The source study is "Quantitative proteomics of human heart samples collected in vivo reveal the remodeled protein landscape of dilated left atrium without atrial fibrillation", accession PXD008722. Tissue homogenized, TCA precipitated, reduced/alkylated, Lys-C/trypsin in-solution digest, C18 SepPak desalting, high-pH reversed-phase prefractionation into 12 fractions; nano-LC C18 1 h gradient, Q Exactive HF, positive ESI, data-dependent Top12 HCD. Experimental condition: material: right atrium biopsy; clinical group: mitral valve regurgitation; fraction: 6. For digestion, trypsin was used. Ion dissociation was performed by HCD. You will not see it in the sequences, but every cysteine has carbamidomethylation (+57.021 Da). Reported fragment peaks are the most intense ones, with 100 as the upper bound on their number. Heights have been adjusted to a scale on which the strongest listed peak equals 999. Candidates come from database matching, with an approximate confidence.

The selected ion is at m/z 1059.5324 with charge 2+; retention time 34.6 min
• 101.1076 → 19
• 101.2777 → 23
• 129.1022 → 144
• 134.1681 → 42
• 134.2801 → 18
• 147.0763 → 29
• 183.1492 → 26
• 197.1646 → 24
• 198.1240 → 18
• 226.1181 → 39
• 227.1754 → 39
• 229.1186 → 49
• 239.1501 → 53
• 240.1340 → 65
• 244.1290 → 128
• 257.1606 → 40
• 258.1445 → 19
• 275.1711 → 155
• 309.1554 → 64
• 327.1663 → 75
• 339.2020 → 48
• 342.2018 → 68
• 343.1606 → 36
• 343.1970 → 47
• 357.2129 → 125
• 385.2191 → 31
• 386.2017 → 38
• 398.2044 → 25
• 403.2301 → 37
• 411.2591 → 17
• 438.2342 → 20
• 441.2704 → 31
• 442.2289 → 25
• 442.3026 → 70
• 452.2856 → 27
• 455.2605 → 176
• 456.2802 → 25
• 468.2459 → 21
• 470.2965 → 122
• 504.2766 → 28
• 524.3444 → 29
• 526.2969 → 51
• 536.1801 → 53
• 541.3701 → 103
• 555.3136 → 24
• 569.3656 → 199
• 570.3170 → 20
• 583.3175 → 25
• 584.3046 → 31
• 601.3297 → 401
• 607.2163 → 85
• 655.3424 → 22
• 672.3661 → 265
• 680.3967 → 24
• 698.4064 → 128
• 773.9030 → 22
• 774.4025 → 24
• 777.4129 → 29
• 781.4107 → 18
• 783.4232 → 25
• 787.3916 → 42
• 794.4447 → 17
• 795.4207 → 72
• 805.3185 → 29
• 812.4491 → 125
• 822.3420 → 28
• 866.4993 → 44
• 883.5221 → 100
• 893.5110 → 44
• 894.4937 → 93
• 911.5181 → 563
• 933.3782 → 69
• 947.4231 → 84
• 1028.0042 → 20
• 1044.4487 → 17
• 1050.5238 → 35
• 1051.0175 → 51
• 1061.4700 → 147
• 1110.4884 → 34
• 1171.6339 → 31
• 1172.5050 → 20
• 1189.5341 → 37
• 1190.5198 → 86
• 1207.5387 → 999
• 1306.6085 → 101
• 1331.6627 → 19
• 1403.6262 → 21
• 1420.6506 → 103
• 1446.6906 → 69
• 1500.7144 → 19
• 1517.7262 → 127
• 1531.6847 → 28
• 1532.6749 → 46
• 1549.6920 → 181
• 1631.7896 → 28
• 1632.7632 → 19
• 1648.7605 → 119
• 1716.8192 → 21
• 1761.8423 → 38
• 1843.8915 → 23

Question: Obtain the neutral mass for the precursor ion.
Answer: M = (m/z − 1.00728) × 2 = 2117.050 Da.

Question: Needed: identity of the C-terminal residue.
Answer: Residue: glutamine (Q).

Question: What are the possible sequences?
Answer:
1. KDLLVENVPYCDAPTQKQ - very high, 99%

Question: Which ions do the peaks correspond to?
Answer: {"a1+": 101.1076, "y1+": 147.0763, "b2-H2O+": 226.1181, "internal-LL": 227.1754, "internal-DL": 229.1186, "b2+": 244.1290, "y2-H2O+": 257.1606, "y2-NH3+": 258.1445, "y2+": 275.1711, "internal-PTQ-H2O": 309.1554, "internal-PTQ": 327.1663, "b3-H2O+": 339.2020, "internal-DLL": 342.2018, "internal-VEN": 343.1606, "b3+": 357.2129, "y3-H2O+": 385.2191, "y3-NH3+": 386.2017, "internal-APTQ": 398.2044, "y3+": 403.2301, "internal-DLLV": 441.2704, "internal-VENV": 442.2289, "a4+": 442.3026, "b4-H2O+": 452.2856, "internal-PTQK": 455.2605, "b4+": 470.2965, "y4+": 504.2766, "internal-PYCD": 536.1801, "a5+": 541.3701, "b5+": 569.3656, "y5-H2O+": 583.3175, "y5-NH3+": 584.3046, "y5+": 601.3297, "internal-PYCDA": 607.2163, "y6-NH3+": 655.3424, "y6+": 672.3661, "b6-H2O+": 680.3967, "b6+": 698.4064, "y7+": 787.3916, "b7-H2O+": 794.4447, "b7-NH3+": 795.4207, "b7+": 812.4491, "a8+": 883.5221, "b8-H2O+": 893.5110, "b8-NH3+": 894.4937, "b8+": 911.5181, "y8+": 947.4231, "precursor-H2O++": 1050.5238, "precursor-NH3++": 1051.0175, "y9+": 1110.4884, "b10+": 1171.6339, "y10-H2O+": 1189.5341, "y10-NH3+": 1190.5198, "y10+": 1207.5387, "y11+": 1306.6085, "b11+": 1331.6627, "y12-NH3+": 1403.6262, "y12+": 1420.6506, "b12+": 1446.6906, "b13-NH3+": 1500.7144, "b13+": 1517.7262, "y13-H2O+": 1531.6847, "y13-NH3+": 1532.6749, "y13+": 1549.6920, "y14+": 1648.7605, "y15+": 1761.8423, "b16+": 1843.8915}

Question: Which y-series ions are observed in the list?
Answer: y1, y2, y3, y4, y5, y6, y7, y8, y9, y10, y11, y12, y13, y14 and y15.